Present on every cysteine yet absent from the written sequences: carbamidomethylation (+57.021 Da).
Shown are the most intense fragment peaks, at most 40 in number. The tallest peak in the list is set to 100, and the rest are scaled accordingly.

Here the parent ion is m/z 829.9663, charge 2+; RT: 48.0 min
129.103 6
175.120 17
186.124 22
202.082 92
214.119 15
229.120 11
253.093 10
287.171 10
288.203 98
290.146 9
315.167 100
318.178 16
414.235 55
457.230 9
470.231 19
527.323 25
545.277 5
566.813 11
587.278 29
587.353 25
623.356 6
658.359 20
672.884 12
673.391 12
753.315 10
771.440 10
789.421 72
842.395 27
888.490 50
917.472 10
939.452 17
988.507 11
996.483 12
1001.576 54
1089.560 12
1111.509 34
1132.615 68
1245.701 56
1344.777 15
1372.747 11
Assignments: 175.120 -> y1, 202.082 -> b2, 229.120 -> int(DL), 287.171 -> a3, 288.203 -> y2, 315.167 -> b3, 414.235 -> b4, 527.323 -> b5, 566.813 -> y10++, 623.356 -> y11++, 658.359 -> b6, 672.884 -> y12++, 673.391 -> y12++ iso1, 771.440 -> b7, 789.421 -> y7, 888.490 -> y8, 1001.576 -> y9, 1132.615 -> y10, 1245.701 -> y11, 1344.777 -> y12
Peptide matches: {"SNIVIMLVGNKSDLR": "confident"}
Elemental formula: C71H127N21O22S; Precursor mass error: -0.3 ppm; Bond coverage: 9 of 14; Neutral mass: 1657.918 Da; Order not shown by the fragments: S1-N2, G9-D13

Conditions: Sample organism: Homo sapiens. MS2 fragmentation method: HCD.